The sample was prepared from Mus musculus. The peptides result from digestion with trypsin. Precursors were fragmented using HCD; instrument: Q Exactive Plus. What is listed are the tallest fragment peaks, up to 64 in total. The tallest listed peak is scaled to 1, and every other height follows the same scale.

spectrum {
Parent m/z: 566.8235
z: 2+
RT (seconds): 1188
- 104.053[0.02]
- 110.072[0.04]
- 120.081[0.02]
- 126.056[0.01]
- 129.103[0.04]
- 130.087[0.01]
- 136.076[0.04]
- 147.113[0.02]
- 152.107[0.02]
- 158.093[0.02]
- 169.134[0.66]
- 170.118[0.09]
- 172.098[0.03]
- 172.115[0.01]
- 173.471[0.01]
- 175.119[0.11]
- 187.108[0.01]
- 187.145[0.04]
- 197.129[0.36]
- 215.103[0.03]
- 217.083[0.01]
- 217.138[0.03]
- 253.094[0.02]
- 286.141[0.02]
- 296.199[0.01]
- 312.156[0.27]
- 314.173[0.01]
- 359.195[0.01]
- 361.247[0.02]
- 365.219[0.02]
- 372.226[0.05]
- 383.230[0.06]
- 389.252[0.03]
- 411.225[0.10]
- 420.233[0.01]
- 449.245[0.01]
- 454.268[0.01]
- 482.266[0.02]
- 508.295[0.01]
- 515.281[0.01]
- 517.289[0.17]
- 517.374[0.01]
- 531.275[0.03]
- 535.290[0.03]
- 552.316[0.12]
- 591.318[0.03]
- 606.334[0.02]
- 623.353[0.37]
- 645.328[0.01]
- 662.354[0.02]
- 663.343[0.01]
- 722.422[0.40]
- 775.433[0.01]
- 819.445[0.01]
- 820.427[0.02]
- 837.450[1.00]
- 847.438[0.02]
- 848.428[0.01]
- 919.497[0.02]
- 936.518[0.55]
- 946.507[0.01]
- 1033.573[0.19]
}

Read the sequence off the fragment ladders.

For the precursor at m/z 566.8235 in charge state 2+, the neutral mass is 1131.632 Da.

With water plus a proton (19.018) as the starting point, the y ladder from the C-terminus reads:
y1 175.119: +156.101 = R
y? 389.252: +214.133 = tentatively L/I + T, order unknown
y? 552.316: +163.064 = Y
y? 623.353: +71.037 = A
y? 722.422: +99.069 = V
y? 837.450: +115.028 = D
y? 936.518: +99.068 = V
y? 1033.573: +97.055 = P
From: last y ion; to: whole peptide (MH+); difference: 99.07 = V

In the b series, reading runs from the N-terminus and begins at a proton (1.007):
b2 197.129: +196.122 = tentatively P + V, order unknown
b3 296.199: +99.070 = V
b4 411.225: +115.026 = D

What the steps support is VPVDVAY{214.133}R; they leave the rest open.

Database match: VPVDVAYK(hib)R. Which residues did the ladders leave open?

Gap 214.133 -> K(hib) (214.132)
Its calculated mass is 1131.629 Da, and the precursor gives 1131.632.

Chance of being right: 0.90
Peak identities:
175.12	y1
389.25	y2
552.32	y3
623.35	y4
722.42	y5
837.45	y6
936.52	y7
1033.57	y8
517.29	y8^2+
197.13	b2
296.20	b3
411.23	b4
158.09	y1-NH3
372.23	y2-NH3
535.29	y3-NH3
819.45	y6-H2O
820.43	y6-NH3
919.50	y7-NH3
169.13	a2
383.23	a4
187.11	int(VD-CO)
215.10	int(VD)
286.14	int(DVA)
312.16	int(PVD)
314.17	int(VDV)
482.27	int(PVDVA)
645.33	int(PVDVAY)
136.08	Y immonium